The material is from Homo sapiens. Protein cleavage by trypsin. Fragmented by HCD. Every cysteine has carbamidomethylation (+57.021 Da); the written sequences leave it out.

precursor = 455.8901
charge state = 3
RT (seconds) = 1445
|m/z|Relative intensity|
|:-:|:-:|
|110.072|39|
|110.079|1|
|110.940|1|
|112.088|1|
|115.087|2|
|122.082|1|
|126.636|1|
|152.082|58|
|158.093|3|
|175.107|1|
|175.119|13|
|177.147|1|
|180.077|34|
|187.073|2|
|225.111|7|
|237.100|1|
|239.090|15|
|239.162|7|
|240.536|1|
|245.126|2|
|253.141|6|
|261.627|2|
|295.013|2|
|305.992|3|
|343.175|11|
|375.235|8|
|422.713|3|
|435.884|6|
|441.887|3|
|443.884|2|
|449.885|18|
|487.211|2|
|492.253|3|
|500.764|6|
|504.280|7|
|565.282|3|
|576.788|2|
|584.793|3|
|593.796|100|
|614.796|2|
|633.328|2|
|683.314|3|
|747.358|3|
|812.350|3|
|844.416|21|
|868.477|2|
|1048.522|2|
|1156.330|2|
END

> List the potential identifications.
[Acetyl]-HGERPGGEELSR [99%]

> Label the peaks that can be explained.
110.072  imm. H
112.088  imm. R-NH3
152.082  a1
158.093  y1-NH3
175.119  y1
180.077  b1
187.073  internal GE
237.100  b2
245.126  y2-NH3
261.627  b4 2+
343.175  internal GER
375.235  y3
422.713  y8 2+
449.885  precursor-H2O 3+
487.211  b9-H2O 2+
492.253  y9-NH3 2+
500.764  y9 2+
504.280  y4
565.282  y10 2+
584.793  y11-H2O 2+
593.796  y11 2+
633.328  y5
747.358  y7
844.416  y8

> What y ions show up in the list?
y1, y3, y4, y5, y7, y8, y9, y10 and y11.

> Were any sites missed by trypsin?
No, none.